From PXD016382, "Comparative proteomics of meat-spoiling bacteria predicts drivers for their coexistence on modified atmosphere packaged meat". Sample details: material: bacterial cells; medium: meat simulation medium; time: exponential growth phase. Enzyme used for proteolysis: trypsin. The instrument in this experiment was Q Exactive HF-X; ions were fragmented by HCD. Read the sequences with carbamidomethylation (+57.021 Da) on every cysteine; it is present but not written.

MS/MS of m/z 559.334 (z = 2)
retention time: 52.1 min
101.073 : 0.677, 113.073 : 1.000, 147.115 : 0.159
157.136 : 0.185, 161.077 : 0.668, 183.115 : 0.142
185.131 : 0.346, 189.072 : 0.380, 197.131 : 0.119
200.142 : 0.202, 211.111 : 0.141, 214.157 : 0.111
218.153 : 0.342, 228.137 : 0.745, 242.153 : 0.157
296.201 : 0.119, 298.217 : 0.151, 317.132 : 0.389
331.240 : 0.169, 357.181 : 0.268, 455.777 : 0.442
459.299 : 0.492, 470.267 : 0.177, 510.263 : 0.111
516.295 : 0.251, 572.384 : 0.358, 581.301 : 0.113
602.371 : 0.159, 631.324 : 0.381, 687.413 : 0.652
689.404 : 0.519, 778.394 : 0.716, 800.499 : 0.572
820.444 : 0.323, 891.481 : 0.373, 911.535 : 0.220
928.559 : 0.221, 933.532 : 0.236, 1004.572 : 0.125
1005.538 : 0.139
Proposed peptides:
#1 IALMSGLTGVR [0.99]
Mods: none
Molecular formula: C48H88N14O14S
Explained intensity: 18%
Bonds covered: 5 of 10
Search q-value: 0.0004
Neutral mass: 1116.653 Da
Order not shown by the fragments: G6-R11
Interpreted peaks: 689.40 [y7] | 185.13 [b2] | 820.44 [y8] | 516.30 [b5] | 933.53 [y9] | 157.14 [a2] | 602.37 [y6] | 298.22 [b3] | 1004.57 [y10]
Probable second peptide in the scan: GMQLDLGAIAK (2+), giving 147.12 [y1] | 189.07 [b2] | 218.15 [y2] | 317.13 [b3] | 331.24 [y3] | 459.30 [y5] | 572.38 [y6] | 687.41 [y7] | 800.50 [y8] | 928.56 [y9]